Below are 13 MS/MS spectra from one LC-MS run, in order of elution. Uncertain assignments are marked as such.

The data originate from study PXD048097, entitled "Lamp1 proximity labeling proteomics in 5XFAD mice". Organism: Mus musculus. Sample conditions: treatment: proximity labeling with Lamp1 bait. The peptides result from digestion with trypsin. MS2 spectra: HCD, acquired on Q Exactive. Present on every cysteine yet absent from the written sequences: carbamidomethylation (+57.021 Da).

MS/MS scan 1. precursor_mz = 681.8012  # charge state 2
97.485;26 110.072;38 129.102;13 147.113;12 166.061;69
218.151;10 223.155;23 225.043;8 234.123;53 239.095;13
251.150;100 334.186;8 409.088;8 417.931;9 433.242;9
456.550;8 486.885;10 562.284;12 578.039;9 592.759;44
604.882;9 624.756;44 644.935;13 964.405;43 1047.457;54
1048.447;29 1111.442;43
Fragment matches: none made
Suggested sequence: unknown
Neutral mass: 1361.588 Da

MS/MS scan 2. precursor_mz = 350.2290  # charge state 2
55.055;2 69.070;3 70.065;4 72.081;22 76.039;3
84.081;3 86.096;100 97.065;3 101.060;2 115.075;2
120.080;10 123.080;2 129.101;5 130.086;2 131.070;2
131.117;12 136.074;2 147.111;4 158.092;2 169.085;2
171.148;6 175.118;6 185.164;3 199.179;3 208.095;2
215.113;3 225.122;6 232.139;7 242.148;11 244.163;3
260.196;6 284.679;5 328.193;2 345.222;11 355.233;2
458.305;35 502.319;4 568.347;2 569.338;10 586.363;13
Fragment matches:
mz,ion
86.096,imm(L/I)
158.092,y1-NH3
175.118,y1
215.113,y2-NH3
232.139,y2
242.148,b3
328.193,y3-NH3
345.222,y3
355.233,b4
458.305,y4
569.338,y6-NH3
586.363,y6
Suggested sequence: LAGLIGR
Confidence: tentative, 40%
Also possible: LAGLLGR (tentative, 40%)
Neutral mass: 698.443 Da

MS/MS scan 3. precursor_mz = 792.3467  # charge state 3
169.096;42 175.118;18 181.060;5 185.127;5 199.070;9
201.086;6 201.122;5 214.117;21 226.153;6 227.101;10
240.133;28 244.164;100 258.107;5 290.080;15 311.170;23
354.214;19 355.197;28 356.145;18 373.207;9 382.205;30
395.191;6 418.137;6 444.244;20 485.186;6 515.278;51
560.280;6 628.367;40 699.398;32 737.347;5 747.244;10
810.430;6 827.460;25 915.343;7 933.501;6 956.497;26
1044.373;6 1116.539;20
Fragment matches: none made
Suggested sequence: no reliable match
Neutral mass: 2374.018 Da

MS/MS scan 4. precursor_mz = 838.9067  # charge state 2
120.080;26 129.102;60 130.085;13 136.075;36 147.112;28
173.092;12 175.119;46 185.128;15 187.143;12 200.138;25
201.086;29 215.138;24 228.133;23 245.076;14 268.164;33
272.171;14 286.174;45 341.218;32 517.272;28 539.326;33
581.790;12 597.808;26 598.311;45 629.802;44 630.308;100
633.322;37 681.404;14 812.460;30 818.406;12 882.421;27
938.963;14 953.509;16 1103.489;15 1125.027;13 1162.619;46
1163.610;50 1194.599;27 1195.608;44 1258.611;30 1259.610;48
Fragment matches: none made
Suggested sequence: unidentified
Neutral mass: 1675.799 Da

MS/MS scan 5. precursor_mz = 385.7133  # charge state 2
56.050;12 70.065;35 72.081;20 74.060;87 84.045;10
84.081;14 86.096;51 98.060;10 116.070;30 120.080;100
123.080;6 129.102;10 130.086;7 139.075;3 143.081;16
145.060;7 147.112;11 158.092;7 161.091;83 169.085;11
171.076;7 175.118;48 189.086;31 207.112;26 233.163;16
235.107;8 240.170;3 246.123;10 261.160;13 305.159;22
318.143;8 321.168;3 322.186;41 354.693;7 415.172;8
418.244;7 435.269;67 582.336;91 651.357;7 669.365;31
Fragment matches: none made
Suggested sequence: no peptide assigned
Neutral mass: 769.412 Da

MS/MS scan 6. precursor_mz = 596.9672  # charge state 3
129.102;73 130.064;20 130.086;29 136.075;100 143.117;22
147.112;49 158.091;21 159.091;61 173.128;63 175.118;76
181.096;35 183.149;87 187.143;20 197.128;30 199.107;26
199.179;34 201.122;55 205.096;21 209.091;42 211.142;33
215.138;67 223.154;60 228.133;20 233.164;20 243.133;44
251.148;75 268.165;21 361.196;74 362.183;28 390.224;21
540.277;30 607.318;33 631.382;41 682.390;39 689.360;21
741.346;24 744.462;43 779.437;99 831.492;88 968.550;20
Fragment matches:
mz,ion
129.102,y1-H2O
130.086,y1-NH3
147.112,y1
159.091,imm(W)
199.107,a2
209.091,b2-H2O
268.165,internal PLG
390.224,y7++
682.390,y6
779.437,y7
Suggested sequence: EPPLGASGDWPPHLSTK
Confidence: tentative, 60%
Also possible: none close
Neutral mass: 1787.880 Da
Looks chimeric with: HLEINPDHSIIETLR (3+), giving y1 175.118, b2 251.148, b5 607.318, y5 631.382, y6 744.462, y7 831.492, y8 968.550

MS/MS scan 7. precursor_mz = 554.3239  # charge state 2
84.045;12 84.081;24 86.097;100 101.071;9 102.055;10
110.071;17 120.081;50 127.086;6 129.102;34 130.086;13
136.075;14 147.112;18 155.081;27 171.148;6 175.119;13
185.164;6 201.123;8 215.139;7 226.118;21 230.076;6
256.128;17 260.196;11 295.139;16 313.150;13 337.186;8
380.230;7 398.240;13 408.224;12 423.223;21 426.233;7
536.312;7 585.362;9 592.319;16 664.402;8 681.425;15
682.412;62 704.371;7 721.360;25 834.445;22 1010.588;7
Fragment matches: none made
Suggested sequence: none found
Neutral mass: 1106.633 Da

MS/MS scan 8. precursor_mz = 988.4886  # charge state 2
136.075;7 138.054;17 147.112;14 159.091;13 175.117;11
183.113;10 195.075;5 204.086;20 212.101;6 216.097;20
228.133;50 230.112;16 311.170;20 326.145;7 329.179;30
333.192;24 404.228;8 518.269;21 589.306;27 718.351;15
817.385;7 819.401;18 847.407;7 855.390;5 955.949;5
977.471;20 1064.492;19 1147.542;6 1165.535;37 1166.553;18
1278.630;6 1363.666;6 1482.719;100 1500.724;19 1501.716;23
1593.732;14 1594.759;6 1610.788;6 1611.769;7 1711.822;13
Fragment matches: none made
Suggested sequence: unidentified
Neutral mass: 1974.963 Da

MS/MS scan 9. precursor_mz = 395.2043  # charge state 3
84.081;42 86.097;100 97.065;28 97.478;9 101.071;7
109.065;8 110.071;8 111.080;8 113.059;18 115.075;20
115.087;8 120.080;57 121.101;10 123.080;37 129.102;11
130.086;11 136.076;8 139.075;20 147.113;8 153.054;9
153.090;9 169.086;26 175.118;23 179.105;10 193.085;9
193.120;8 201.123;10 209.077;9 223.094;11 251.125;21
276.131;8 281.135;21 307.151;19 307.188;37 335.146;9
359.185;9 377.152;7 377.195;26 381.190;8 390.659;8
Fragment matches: none made
Suggested sequence: no reliable match
Neutral mass: 1182.591 Da

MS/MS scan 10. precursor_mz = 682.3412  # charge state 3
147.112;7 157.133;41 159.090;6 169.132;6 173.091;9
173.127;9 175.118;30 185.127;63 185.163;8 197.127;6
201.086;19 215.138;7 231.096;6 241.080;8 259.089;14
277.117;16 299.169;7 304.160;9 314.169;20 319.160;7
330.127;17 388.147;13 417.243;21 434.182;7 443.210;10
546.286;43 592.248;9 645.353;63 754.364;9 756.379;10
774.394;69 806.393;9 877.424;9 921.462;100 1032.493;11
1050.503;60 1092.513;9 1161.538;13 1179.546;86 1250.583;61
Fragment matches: none made
Suggested sequence: not identified
Neutral mass: 2044.002 Da
Some peaks fit a peptide that may have been co-isolated: IAEEFEVELER (2+), giving y1 175.118, b2 185.127, y2 304.160, b3 314.169, y3 417.243, y4 546.286, y5 645.353, y6 774.394, y7 921.462, y8 1050.503, y9 1179.546, y10 1250.583

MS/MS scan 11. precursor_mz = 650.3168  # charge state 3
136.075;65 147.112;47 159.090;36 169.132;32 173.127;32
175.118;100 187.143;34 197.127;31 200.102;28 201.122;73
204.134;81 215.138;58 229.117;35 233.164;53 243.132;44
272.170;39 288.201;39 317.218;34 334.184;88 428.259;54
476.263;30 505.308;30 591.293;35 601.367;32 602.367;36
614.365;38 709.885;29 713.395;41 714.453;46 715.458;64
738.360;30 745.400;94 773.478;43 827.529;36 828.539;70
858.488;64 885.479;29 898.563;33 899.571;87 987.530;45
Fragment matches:
mz,ion
136.075,imm(Y)
147.112,y1
204.134,y2
317.218,y3
428.259,y8-NH3++
505.308,y9++
773.478,y7
Suggested sequence: GSNDM[Oxidation]QYQHVIETLIGK
Confidence: tentative, 60%
Also possible: none close
Neutral mass: 1947.929 Da

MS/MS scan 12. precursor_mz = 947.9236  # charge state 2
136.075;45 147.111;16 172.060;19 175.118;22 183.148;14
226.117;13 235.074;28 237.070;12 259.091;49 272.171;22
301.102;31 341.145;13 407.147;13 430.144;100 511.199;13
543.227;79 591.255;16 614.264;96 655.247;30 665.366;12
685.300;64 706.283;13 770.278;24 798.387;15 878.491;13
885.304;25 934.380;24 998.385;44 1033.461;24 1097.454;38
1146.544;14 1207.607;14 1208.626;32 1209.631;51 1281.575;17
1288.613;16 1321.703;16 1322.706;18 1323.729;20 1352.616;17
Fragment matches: none made
Suggested sequence: unassigned
Neutral mass: 1893.833 Da

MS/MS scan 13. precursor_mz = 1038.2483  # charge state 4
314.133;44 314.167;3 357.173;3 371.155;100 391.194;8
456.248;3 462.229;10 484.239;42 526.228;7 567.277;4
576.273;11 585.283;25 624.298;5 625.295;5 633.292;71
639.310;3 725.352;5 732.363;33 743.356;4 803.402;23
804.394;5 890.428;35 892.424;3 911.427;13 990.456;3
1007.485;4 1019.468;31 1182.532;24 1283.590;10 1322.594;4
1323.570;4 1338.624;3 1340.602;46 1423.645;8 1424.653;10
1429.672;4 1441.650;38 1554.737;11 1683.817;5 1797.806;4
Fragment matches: none made
Suggested sequence: not identified
Neutral mass: 4148.964 Da